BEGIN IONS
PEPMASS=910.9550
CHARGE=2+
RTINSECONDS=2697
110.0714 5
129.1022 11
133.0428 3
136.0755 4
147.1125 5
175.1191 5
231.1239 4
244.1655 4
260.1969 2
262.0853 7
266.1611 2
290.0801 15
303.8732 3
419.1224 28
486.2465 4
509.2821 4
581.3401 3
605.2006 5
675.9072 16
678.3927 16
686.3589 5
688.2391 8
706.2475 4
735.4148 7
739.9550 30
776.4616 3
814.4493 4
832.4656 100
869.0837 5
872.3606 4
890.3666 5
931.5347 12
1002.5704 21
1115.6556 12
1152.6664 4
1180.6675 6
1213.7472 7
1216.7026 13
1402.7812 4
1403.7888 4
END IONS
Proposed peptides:
- C(cam)EEWTIAVPGPPHSLK, 0.99
Modified residues: carbamidomethylation on C1
Formula: C82H125N21O24S
Precursor error: +1.5 ppm
Matched intensity: 75%
Bonds covered: 12 of 15
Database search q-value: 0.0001
From protein: Myomesin-1 (MYOM1, P52179)
Residues: 1031-1046
Order not fixed by the main ion series: C1-E2, P12-S14
Annotated peaks: 110.0714 Imm-H | 129.1022 y1-H2O | 133.0428 a1 | 147.1125 y1 | 260.1969 y2 | 262.0853 a2 | 290.0801 b2 | 419.1224 b3 | 486.2465 int PGPPH | 581.3401 y5 | 605.2006 b4 | 678.3927 y6 | 688.2391 b5-H2O | 706.2475 b5 | 735.4148 y7 | 814.4493 y8-H2O | 832.4656 y8 | 872.3606 b7-H2O | 890.3666 b7 | 931.5347 y9 | 1002.5704 y10 | 1115.6556 y11 | 1216.7026 y12 | 1402.7812 y13 | 1403.7888 y13 M+1

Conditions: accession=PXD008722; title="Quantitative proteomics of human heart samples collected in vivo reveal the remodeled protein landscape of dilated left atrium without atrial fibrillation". Species of origin: Homo sapiens. Experimental condition: material: right atrium biopsy; clinical group: mitral valve regurgitation; fraction: 7. Enzyme: trypsin. For these measurements the instrument was Q Exactive and fragmentation was done by HCD.